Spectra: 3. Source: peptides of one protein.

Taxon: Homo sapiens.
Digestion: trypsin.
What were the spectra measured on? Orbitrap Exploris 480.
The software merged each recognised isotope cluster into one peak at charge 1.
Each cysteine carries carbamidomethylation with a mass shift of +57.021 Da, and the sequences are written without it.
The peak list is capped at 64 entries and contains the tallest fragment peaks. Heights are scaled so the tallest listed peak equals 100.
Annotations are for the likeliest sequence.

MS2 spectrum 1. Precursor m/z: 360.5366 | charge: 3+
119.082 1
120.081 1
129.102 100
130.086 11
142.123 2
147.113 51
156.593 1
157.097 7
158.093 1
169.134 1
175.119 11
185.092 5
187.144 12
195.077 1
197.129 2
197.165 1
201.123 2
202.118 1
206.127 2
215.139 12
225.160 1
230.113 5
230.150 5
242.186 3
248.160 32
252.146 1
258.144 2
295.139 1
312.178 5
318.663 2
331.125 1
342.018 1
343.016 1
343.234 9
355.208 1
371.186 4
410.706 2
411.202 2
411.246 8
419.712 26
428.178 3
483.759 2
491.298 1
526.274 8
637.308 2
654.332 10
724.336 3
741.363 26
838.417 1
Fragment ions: 175.119 is y1 +R, 312.178 is y2 +H, 156.593 is y2++, 411.246 is y3 +V, 206.127 is y3++, 526.274 is y4 +D, 654.332 is y5 +Q, 741.363 is y6 +S, 371.186 is y6++, 838.417 is y7 +P, 419.712 is y7++, 483.759 is y8++ +K, 242.186 is b2 +LK, 158.093 is y1-NH3, 637.308 is y5-NH3, 318.663 is y5-H2O++, 724.336 is y6-NH3, 410.706 is y7-H2O++, 411.202 is y7-NH3++, 225.160 is b2-NH3, 331.125 is int SQD, 428.178 is int PSQD
Sequence: LKPSQDVHR
How sure: 99%

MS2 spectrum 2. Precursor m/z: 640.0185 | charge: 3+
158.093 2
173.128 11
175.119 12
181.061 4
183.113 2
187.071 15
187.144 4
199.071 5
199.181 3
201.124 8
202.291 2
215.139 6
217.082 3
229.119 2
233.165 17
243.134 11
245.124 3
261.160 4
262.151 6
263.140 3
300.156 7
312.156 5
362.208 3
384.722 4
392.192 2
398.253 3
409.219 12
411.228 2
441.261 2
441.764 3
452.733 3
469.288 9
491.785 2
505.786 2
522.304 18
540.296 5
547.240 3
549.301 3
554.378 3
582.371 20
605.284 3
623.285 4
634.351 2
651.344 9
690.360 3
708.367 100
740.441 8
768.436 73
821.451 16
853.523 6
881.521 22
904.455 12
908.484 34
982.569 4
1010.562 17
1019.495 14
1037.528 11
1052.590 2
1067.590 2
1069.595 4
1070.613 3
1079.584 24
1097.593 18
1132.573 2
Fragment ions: 175.119 is y1 +R, 262.151 is y2 +S, 409.219 is y3 +F, 522.304 is y4 +L, 651.344 is y5 +E, 708.367 is y6 +G, 821.451 is y7 +I, 411.228 is y7++, 908.484 is y8 +S, 1037.528 is y9 +E, 398.253 is b3 +RLQ, 469.288 is b4 +A, 582.371 is b5 +I, 768.436 is b7 +GE, 384.722 is b7++, 881.521 is b8 +L, 441.261 is b8++, 1010.562 is b9 +E, 505.786 is b9++, 1097.593 is b10 +S, 549.301 is b10++, 634.351 is b12++ +IG, 158.093 is y1-NH3, 245.124 is y2-NH3, 392.192 is y3-NH3, 690.360 is y6-H2O, 1079.584 is b10-H2O, 540.296 is b10-H2O++, 554.378 is a5, 740.441 is a7, 853.523 is a8, 982.569 is a9, 1069.595 is a10, 173.128 is int SI-CO, 183.113 is int SI-H2O, 187.071 is int GE, 199.071 is int ES-H2O, 201.124 is int SI, 215.139 is int EL-CO, 217.082 is int ES, 233.165 is int LF-CO, 243.134 is int EL, 261.160 is int LF, 300.156 is int IGE
Sequence: RLQAIGELESIGELFSR
How sure: 99%

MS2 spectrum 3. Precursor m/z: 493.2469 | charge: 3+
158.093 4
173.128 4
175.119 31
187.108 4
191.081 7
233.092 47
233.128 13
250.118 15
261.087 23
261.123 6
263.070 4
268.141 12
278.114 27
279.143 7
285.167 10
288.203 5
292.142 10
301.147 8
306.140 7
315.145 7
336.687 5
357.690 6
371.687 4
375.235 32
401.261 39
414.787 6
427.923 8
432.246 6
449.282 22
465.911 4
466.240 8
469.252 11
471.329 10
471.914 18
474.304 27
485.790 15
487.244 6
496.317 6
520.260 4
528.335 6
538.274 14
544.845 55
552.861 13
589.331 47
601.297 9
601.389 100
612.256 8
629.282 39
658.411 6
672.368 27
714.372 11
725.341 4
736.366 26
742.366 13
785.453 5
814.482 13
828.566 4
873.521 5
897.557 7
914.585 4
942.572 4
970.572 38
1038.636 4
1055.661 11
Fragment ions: 175.119 is y1 +R, 288.203 is y2 +L, 375.235 is y3 +S, 474.304 is y4 +V, 589.331 is y5 +D, 736.366 is y6 +M(ox), 285.167 is b2 +QR, 469.252 is b4 +PS, 629.282 is b5 +C, 315.145 is b5++, 742.366 is b6 +I, 371.687 is b6++, 158.093 is y1-NH3, 672.368 is y6-CH4SO, 785.453 is y7-CH4SO, 268.141 is b2-NH3, 612.256 is b5-NH3, 306.140 is b5-H2O++, 725.341 is b6-NH3, 714.372 is a6, 471.914 is prec-CH4SO+++, 487.244 is prec-H2O+++
Sequence: QRPSCIM(ox)DVSLR
How sure: 99%

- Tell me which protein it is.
  Serine-protein kinase ATM (ATM, Q13315).